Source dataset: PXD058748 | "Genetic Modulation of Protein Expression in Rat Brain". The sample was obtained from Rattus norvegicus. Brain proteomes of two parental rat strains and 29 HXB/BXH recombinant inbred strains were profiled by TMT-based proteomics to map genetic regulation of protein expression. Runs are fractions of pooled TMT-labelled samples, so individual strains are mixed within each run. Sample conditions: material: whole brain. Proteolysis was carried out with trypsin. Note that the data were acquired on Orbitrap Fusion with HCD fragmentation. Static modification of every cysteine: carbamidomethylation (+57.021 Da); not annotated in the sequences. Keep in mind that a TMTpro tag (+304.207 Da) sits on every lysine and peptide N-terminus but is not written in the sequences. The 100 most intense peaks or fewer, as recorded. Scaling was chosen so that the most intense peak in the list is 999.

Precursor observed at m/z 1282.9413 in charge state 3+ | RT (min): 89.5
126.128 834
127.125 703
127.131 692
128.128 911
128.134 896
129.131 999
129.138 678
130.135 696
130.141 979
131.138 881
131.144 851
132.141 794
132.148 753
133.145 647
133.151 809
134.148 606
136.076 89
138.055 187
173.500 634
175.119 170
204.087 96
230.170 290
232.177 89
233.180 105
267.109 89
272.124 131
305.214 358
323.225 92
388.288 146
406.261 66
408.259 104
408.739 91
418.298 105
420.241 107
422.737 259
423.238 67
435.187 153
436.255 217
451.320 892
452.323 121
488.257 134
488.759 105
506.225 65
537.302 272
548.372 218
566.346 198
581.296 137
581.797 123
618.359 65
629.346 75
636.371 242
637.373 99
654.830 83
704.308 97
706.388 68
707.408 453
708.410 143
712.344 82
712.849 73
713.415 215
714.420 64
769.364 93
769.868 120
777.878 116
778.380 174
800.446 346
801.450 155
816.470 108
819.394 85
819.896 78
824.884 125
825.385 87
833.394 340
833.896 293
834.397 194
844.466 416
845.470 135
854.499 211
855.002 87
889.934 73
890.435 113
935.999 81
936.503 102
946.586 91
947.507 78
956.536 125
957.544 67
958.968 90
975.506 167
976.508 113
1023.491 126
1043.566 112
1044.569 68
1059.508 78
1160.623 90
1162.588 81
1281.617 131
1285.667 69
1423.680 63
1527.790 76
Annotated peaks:
| m/z | ion |
|---|---|
| 451.320 | y1+ |
| 566.346 | y2+ |
| 713.415 | y3+ |
| 800.446 | y4+ |
| 956.536 | y6+ |
| 1043.566 | y7+ |
| 1285.667 | y9+ |
| 436.255 | b1+ |
| 537.302 | b2+ |
| 636.371 | b3+ |
| 707.408 | b4+ |
| 844.466 | b5+ |
| 422.737 | b5++ |
| 975.506 | b6+ |
| 488.257 | b6++ |
| 581.296 | b7++ |
| 654.830 | b8++ |
| 1423.680 | b9+ |
| 712.344 | b9++ |
| 769.364 | b10++ |
| 833.394 | b11++ |
| 889.934 | b12++ |
| 618.359 | b3-H2O+ |
| 824.884 | b11-NH3++ |
| 408.259 | a1+ |
| 816.470 | a5+ |
| 947.507 | a6+ |
| 267.109 | internal HE |
| 305.214 | intact tag |
| 126.128 | tag reporter |
| 127.125 | tag reporter |
| 127.131 | tag reporter |
| 128.128 | tag reporter |
| 128.134 | tag reporter |
| 129.131 | tag reporter |
| 129.138 | tag reporter |
| 130.135 | tag reporter |
| 130.141 | tag reporter |
| 131.138 | tag reporter |
| 131.144 | tag reporter |
| 132.141 | tag reporter |
| 132.148 | tag reporter |
| 133.145 | tag reporter |
| 133.151 | tag reporter |
| 134.148 | tag reporter |
| 423.238 | b5++ iso1 |
| 452.323 | y1+ iso1 |
| 488.759 | b6++ iso1 |
| 581.797 | b7++ iso1 |
| 637.373 | b3+ iso1 |
| 708.410 | b4+ iso1 |
| 712.849 | b9++ iso1 |
| 714.420 | y3+ iso1 |
| 769.868 | b10++ iso1 |
| 801.450 | y4+ iso1 |
| 825.385 | b11-NH3++ iso1 |
| 833.896 | b11++ iso1 |
| 834.397 | b11++ iso2 |
| 845.470 | b5+ iso1 |
| 890.435 | b12++ iso1 |
| 957.544 | y6+ iso1 |
| 976.508 | b6+ iso1 |
| 1044.569 | y7+ iso1 |
Peptide call: MTVAHMWFDNQIHEADTTENQSGVSFDK (high, 90%)
Mass error: -6.6 ppm
Explained intensity: 81%
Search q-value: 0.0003